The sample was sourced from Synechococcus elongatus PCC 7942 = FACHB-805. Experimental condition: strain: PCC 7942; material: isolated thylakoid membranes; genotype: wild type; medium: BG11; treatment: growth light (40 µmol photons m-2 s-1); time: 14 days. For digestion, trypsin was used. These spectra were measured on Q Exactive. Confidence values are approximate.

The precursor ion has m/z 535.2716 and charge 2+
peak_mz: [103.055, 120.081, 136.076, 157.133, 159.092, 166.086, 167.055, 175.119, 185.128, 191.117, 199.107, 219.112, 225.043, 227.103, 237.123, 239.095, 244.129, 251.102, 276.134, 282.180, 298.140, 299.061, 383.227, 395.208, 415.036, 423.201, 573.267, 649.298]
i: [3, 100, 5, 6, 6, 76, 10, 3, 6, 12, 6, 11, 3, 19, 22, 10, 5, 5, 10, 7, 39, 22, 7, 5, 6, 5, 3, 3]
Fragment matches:
120.081  imm. F
157.133  AI-CO internal
166.086  y1+
185.128  AI internal
191.117  a2+
199.107  PE-CO internal
219.112  b2+
227.103  PE internal
237.123  y2+
276.134  b3+
298.140  PEA internal
395.208  a4+
423.201  b4+
649.298  b6+
Proposed sequence: FAGFPEAIAF (confidence 99%)
Elemental formula: C54H72N10O13
Calculated mass: 1068.5280 Da
Precursor mass error: +0.6 ppm
Explained intensity: 77%
Cleavage: one end was not made by the enzyme